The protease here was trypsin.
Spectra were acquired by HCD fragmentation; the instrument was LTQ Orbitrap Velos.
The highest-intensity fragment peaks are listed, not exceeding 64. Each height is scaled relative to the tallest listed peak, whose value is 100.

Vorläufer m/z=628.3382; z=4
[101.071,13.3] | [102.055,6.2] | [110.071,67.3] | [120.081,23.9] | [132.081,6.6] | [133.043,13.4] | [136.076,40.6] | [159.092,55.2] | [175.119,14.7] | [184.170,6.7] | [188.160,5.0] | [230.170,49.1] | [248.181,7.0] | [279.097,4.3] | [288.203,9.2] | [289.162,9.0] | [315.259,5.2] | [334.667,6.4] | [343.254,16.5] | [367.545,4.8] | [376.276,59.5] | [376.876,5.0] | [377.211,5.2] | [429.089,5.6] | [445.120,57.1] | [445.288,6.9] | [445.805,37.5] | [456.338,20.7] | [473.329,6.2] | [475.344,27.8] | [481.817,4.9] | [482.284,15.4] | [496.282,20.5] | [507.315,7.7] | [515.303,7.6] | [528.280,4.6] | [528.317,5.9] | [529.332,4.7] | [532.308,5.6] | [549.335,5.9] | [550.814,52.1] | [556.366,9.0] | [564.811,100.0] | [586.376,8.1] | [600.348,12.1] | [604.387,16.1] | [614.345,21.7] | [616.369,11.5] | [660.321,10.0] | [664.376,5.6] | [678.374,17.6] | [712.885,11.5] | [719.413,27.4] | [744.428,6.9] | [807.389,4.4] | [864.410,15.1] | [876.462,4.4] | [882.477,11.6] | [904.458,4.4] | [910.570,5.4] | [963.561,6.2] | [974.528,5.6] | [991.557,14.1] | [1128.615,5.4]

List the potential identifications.
[TMT6plex]-YRPPTFHVQSWYDEVK[TMT6plex]
Probability correct: 99%
Competing matches: n/a

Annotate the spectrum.
101.071 Q immonium | 102.055 E immonium | 110.071 H immonium | 120.081 F immonium | 136.076 Y immonium | 159.092 W immonium | 230.170 tag ion | 279.097 internal YD | 376.276 y1 | 376.876 b7+++ | 377.211 b7+++ iso1 | 475.344 y2 | 496.282 b6++ | 532.308 b2-NH3 | 549.335 b2 | 564.811 b7++ | 586.376 y3-H2O | 604.387 y3 | 614.345 b8++ | 678.374 b9++ | 712.885 b10-H2O++ | 719.413 y4 | 882.477 y5 | 963.561 a6 | 974.528 b6-NH3 | 991.557 b6 | 1128.615 b7

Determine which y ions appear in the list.
y1, y2, y3, y4 and y5.